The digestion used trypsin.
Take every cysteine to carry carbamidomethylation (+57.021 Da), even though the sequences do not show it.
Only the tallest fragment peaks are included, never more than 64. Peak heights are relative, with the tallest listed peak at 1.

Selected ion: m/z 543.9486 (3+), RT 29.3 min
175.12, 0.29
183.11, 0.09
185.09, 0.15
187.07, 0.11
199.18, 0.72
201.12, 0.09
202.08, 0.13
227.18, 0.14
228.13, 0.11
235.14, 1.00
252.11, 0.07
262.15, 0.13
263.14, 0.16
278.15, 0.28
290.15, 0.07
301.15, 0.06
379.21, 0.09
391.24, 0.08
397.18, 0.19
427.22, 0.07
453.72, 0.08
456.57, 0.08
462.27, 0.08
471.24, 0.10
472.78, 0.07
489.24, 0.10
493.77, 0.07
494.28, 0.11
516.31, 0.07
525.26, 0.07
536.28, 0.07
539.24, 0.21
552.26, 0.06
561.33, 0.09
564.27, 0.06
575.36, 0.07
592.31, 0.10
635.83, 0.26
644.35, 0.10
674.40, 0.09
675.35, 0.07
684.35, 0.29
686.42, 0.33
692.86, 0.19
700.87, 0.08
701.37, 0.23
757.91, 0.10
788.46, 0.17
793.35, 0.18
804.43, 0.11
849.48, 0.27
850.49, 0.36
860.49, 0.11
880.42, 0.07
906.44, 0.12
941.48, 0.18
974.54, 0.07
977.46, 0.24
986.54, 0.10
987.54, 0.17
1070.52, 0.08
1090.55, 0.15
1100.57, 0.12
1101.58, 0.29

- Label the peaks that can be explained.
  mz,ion
278.15,y2+ +MK
391.24,y3+ +L
462.27,y4+ +A
575.36,y5+ +I
804.43,y7+ +ND
941.48,y8+ +H
471.24,y8++
1070.52,y9+ +E
592.31,y10++ +L
635.83,y11++ +S
684.35,y12++ +P
456.57,y12+++
263.14,b2+ +YV
675.35,y12-H2O++
235.14,a2+
564.27,internal PSLEH

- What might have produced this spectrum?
  YVPSLEHNDIALMK 99%
Another precursor seems to contribute: LINSVNHYGLLIDR, charge 3, m/z 542.97; its peaks: y1+ 175.12, b2+ 227.18, y2+ 290.15, y4+ 516.31, y6+ 686.42, y7+ 849.48, y8+ 986.54